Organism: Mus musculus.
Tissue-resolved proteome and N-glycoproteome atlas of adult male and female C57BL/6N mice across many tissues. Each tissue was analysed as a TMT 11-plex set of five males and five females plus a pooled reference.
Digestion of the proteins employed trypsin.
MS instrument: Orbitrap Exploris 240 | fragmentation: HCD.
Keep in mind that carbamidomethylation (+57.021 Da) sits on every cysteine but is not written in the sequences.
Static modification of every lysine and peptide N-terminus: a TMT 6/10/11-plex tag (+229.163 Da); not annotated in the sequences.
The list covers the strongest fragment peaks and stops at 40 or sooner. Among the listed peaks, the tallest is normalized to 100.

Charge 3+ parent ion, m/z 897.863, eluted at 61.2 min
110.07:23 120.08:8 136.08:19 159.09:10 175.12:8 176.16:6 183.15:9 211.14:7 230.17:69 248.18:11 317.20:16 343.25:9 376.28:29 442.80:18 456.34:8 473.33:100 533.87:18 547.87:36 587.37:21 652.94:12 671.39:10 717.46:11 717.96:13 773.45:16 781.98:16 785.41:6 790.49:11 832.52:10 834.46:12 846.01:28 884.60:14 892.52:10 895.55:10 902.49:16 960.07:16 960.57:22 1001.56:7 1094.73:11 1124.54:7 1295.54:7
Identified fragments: [(376.28, "y1 +K"), (473.33, "y2 +P"), (587.37, "y3 +N"), (773.45, "y4 +W"), (902.49, "y5 +E"), (1001.56, "y6 +V"), (317.20, "b1 +S"), (884.60, "b4 +PLK"), (442.80, "b4++"), (1094.73, "b6 +PL"), (547.87, "b6++"), (652.94, "b8++ +PL"), (717.46, "b9++ +E"), (781.98, "b10++ +E"), (846.01, "b11++ +Q"), (895.55, "b12++ +V"), (960.07, "b13++ +E"), (183.15, "internal-PL-CO"), (211.14, "internal-PL"), (159.09, "Imm-W"), (230.17, "intact tag"), (717.96, "b9++ isotope"), (960.57, "b13++ isotope")]
Sequences that fit:
1. SPLKPLPLEEQVEWNPK (0.99)
Mods: only the fixed ones | Monoisotopic mass: 2690.5616 Da | Share of listed intensity explained: 74% | Bond coverage: 12 of 16 | Source protein: Lysophosphatidic acid phosphatase type 6 (Acp6, Q8BP40) | Protein positions: 56-72 | Organism: Mus musculus | Order taken from the database: P2-K4, P5-L6, P7-L8